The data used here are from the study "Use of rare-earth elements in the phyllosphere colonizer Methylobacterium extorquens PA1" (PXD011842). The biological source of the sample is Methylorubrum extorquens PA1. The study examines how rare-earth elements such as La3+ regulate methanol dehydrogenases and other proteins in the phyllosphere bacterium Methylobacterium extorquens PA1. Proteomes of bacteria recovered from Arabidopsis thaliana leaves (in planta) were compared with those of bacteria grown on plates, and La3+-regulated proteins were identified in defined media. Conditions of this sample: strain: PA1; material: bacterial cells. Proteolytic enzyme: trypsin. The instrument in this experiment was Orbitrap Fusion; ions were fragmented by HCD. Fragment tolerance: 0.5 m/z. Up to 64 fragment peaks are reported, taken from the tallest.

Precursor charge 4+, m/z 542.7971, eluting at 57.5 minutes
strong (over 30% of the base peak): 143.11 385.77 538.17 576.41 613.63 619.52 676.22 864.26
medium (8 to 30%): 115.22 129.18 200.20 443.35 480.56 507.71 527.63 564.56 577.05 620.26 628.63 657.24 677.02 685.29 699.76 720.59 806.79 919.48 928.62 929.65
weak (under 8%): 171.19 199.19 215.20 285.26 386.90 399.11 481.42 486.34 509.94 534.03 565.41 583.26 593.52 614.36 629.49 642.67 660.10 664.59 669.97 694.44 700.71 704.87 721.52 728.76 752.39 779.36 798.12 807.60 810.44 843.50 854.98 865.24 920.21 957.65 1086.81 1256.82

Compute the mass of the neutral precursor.
Evaluating 4 × (m/z − 1.00728) gives 2167.159 Da.

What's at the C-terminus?
The residue is arginine (R).

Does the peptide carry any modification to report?
Modifications to report: none.

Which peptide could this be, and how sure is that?
AAGLEDGDALKLEDGRLVAVR (prob. 99%)

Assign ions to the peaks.
- 115.22: a2
- 143.11: b2
- 200.20: b3
- 385.77: y7++
- 443.35: y8++
- 507.71: y9++
- 538.17: y15+++ or b16+++
- 564.56: y10++
- 576.41: y16+++
- 614.36: b7
- 619.52: y17+++ or y11-H2O++
- 628.63: y11++
- 642.67: b13++
- 657.24: y18+++
- 676.22: y19+++
- 685.29: y12++
- 699.76: b14++ or y20+++
- 720.59: y13++
- 752.39: y7-H2O
- 806.79: y15++ or b16++
- 864.26: y16++
- 919.48: y17-H2O++
- 928.62: y17++

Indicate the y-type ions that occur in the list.
y7, y8, y9, y10, y11, y12, y13, y16, y17, y18 and y19.

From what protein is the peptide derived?
Urease accessory protein UreE (ureE, A0A1S1P7K5), residues 51 to 71.